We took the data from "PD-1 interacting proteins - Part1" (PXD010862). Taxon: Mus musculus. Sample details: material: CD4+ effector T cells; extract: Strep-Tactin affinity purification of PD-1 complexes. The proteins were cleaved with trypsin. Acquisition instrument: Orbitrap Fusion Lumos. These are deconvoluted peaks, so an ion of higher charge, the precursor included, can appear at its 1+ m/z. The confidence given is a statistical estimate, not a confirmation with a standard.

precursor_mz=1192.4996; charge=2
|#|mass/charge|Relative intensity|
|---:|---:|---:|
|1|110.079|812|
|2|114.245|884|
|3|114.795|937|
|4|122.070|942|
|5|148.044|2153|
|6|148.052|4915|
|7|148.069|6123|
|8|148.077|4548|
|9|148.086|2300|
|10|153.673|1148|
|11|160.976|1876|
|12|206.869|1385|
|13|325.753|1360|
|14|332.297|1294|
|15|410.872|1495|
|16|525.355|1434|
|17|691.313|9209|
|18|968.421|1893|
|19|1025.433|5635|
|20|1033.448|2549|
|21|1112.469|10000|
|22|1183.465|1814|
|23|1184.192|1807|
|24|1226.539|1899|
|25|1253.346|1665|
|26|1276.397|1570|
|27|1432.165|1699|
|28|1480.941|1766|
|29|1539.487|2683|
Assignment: (pyro)-QGTQGPAGSSNGFYEIC(cam)AC(cam)PDGK
Reliability: 60%
Other contenders: none of these (prob. 40%)
What each peak is: b11 = 968.421, b12 = 1025.433